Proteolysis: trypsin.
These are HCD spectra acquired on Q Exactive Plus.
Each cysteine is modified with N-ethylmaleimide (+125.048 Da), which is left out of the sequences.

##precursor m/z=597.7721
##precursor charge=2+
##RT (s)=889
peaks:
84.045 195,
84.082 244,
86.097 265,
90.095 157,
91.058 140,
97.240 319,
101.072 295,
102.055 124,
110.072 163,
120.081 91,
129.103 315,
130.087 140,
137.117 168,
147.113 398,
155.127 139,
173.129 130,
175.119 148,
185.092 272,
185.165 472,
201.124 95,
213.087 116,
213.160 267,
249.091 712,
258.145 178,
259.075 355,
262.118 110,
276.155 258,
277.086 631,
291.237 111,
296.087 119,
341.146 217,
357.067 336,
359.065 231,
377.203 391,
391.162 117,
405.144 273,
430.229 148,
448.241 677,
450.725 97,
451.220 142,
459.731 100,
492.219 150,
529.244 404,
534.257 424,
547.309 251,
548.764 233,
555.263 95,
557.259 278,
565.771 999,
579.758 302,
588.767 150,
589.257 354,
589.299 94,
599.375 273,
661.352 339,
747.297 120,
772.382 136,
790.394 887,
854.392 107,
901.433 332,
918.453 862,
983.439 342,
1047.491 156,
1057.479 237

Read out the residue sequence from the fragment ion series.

Since the precursor at m/z 597.7721 has charge 2+, its neutral mass is 1193.530 Da.

In the y series, reading runs from the C-terminus and begins at water plus a proton (19.018):
y1 147.113: +128.095 = K
y2 276.155: +129.042 = E
y3 377.203: +101.048 = T
y4 448.241: +71.038 = A
y5 547.309: +99.068 = V
y6 661.352: +114.043 = N
y7 790.394: +129.042 = E
y8 918.453: +128.059 = Q
y9 1047.491: +129.038 = E
How far from the last y ion to MH+? 147.05 = M(+15.99)

The b series is read from the N-terminus and starts from a proton (1.007):
b2 277.086: +276.079 = perhaps E + M(+15.99) (order unknown)
b3 405.144: +128.058 = Q
b? 747.297: +342.153 = an unread stretch

Peptide match M(ox)EQENVATEK; calc. mass 1193.523 Da.

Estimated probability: 99%
Peak assignments:
147.113,y1+
276.155,y2+
377.203,y3+
448.241,y4+
547.309,y5+
661.352,y6+
790.394,y7+
918.453,y8+
459.731,y8++
1047.491,y9+
277.086,b2+
405.144,b3+
747.297,b6+
129.103,y1-H2O+
130.087,y1-NH3+
258.145,y2-H2O+
430.229,y4-H2O+
772.382,y7-H2O+
901.433,y8-NH3+
450.725,y8-H2O++
451.220,y8-NH3++
213.087,b2-CH4SO+
259.075,b2-H2O+
341.146,b3-CH4SO+
249.091,a2+
565.771,p-CH4SO++
588.767,p-H2O++
589.257,p-NH3++
84.045,imm E-H2O
84.082,imm K-NH3
101.072,imm Q
102.055,imm E